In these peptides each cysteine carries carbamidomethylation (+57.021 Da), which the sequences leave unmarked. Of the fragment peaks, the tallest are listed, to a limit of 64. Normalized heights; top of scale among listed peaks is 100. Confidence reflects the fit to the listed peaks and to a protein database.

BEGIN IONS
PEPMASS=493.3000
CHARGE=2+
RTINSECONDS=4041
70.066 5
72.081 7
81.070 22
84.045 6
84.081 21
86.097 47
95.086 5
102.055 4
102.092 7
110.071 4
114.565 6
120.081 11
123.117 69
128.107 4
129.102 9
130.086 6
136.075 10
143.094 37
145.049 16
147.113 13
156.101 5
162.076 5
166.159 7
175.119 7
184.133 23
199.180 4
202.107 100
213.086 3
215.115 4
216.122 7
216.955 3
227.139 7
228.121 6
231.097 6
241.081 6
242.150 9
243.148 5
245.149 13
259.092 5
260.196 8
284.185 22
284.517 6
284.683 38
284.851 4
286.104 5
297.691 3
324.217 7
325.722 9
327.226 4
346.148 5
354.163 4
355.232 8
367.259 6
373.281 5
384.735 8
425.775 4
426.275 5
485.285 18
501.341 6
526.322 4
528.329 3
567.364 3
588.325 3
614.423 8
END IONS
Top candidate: EEILQILK
Confidence: very high
Modifications: none
Formula: C45H80N10O14
Precursor error: -0.1 ppm
Explained intensity: 21%
Bond coverage: 6 of 7
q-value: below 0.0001
Protein match: Microsomal triglyceride transfer protein large subunit (Mttp, O08601)
Taxon: Mus musculus
Residues whose order the peaks leave open: none
Fragment ions: y1 +K 147.113 | y2 +L 260.196 | y3 +I 373.281 | y4 +Q 501.341 | y5 +L 614.423 | b2 +EE 259.092 | y1-18 129.102 | y1-17 130.086 | b2-18 241.081 | b3-18 354.163 | a1 102.055 | a2 231.097 | immonium E-18 84.045 | immonium K-17 84.081 | immonium L/I 86.097

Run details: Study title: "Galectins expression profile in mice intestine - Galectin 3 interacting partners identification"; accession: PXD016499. Sample source (organism): Mus musculus. Sample conditions: strain: C57BL/6; material: jejunum enterocytes. Protein digestion was performed with trypsin. The technique used to fragment the peptides was HCD.